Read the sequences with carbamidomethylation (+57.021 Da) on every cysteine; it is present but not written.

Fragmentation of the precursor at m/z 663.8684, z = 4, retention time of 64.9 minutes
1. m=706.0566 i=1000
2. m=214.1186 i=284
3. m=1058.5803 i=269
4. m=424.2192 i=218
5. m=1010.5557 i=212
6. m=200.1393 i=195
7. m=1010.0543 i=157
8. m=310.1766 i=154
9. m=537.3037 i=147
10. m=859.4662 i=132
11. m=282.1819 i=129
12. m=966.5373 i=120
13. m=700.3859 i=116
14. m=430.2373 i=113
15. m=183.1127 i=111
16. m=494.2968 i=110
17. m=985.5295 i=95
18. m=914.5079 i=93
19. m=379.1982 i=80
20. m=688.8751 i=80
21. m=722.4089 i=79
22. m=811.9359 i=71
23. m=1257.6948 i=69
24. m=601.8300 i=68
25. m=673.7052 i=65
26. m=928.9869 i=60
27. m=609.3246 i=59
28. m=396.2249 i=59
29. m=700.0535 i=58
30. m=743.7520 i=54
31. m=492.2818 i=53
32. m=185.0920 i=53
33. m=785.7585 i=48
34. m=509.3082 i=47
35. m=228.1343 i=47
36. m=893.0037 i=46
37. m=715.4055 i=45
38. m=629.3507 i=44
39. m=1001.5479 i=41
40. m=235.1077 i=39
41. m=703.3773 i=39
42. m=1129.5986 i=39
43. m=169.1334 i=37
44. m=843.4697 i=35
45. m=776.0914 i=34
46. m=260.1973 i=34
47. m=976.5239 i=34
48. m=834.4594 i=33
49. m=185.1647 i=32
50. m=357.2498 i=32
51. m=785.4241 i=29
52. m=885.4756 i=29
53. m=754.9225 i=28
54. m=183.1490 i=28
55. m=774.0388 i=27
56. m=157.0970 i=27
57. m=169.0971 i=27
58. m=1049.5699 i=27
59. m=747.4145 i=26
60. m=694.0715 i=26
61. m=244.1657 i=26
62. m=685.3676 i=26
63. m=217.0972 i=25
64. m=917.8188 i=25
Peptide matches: {"[-17.0265]-QVVNIPSFVVRLDSQKHIDFSLK": 0.99}
Mods: cyclisation to pyroglutamate on the N-terminus
Elemental formula: C122H194N32O34
Calculated mass: 2651.4435 Da
From protein: Small ribosomal subunit protein uS4 (RpS9, P55935)
Measured neutral mass: 2651.444 Da
Residues whose order the peaks leave open: Q1-V3, V10-D13, S14-K16, F20-S21, L22-K23
Fragment assignments: y2 at 260.1973, y4 at 494.2968, y5 at 609.3246, y6 at 722.4089, y7 at 859.4662, y7(2+) at 430.2373, y10(2+) at 601.8300, y14(2+) at 843.4697, y15(2+) at 893.0037, y16(2+) at 966.5373, y17(2+) at 1010.0543, y17(3+) at 673.7052, y18(2+) at 1058.5803, y18(3+) at 706.0566, y19(3+) at 743.7520, b3 at 310.1766, b4 at 424.2192, b5 at 537.3037, y13-NH3(2+) at 785.4241, y14-H2O(2+) at 834.4594, y17-NH3(2+) at 1001.5479, b7-H2O at 703.3773, b10-NH3 at 1049.5699, a2 at 183.1127, a3 at 282.1819, a4 at 396.2249, a5 at 509.3082, internal PS-CO at 157.0970, internal PS at 185.0920, internal NI-CO at 200.1393, internal VN at 214.1186, internal SF-H2O at 217.0972, internal NI at 228.1343, internal SF at 235.1077, y17(2+) isotope at 1010.5557

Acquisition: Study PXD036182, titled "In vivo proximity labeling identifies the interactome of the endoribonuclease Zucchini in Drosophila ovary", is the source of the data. The sample was prepared from Drosophila melanogaster. Conditions of this sample: material: ovary; genotype: transgenic Zucchini-TurboID; treatment: bait: Zucchini-TurboID; extract: streptavidin-enriched biotinylated peptides. The proteins underwent trypsin digestion. Spectra were acquired by HCD fragmentation; the instrument was Orbitrap Eclipse.